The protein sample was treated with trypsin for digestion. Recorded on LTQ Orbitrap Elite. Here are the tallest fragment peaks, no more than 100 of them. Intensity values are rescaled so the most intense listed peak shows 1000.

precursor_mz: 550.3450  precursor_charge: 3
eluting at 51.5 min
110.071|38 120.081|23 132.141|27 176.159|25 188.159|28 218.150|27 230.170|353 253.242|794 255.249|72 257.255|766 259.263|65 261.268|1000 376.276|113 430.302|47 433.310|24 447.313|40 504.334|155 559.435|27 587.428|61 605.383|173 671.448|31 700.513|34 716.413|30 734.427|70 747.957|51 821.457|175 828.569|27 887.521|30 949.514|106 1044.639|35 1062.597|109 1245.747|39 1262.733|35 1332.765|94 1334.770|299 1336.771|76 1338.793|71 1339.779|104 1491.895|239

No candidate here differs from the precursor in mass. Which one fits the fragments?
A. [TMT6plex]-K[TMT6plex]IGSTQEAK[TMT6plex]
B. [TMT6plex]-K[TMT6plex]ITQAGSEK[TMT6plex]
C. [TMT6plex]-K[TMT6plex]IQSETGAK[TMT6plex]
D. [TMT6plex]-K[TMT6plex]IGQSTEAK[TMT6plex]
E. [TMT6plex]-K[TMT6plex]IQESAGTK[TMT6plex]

C

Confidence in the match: secure
Peak annotations:
- 230.170: tag ion
- 376.276: y1
- 447.313: y2
- 504.334: y3
- 559.435: a1
- 587.428: b1
- 605.383: y4
- 700.513: b2
- 716.413: y5-H2O
- 734.427: y5
- 821.457: y6
- 828.569: b3
- 949.514: y7
- 1044.639: b5
- 1062.597: y8